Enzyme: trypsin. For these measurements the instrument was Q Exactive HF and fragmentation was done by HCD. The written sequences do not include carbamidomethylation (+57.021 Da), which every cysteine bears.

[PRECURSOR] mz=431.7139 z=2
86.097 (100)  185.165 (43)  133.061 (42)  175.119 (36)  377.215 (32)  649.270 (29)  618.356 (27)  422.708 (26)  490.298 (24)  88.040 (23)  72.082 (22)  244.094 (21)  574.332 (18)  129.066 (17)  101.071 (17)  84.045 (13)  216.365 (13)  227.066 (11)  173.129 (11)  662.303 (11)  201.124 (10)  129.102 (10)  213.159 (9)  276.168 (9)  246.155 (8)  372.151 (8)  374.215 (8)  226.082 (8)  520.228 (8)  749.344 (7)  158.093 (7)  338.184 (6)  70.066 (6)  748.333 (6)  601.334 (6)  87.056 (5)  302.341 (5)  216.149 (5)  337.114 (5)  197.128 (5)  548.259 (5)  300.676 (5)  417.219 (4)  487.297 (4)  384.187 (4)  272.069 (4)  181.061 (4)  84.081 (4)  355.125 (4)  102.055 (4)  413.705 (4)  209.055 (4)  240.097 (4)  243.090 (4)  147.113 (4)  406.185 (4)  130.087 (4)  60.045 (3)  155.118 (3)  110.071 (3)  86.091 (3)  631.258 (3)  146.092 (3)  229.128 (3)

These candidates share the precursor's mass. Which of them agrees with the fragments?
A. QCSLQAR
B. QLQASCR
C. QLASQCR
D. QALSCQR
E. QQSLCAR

Which one? A, QCSLQAR. How many b and y ions does each candidate match? 5 for A, 1 for B, 1 for C, 1 for D and 3 for E.

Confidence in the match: confident, 99%
Explained peaks: imm. S (60.045) | imm. Q-NH3 (84.045) | imm. L/I (86.097) | a_1 (101.071) | y_1-NH3 (158.093) | y_1 (175.119) | y_2-NH3 (229.128) | y_2 (246.155) | b_2-NH3 (272.069) | y_3 (374.215) | parent-H2O++ (422.708) | y_4 (487.297) | y_5 (574.332)
Probable second peptide in the scan: DQQITTR [z=2] - b_2 (244.094) | y_2 (276.168) | b_3 (372.151) | y_3 (377.215) | y_4 (490.298) | y_5 (618.356)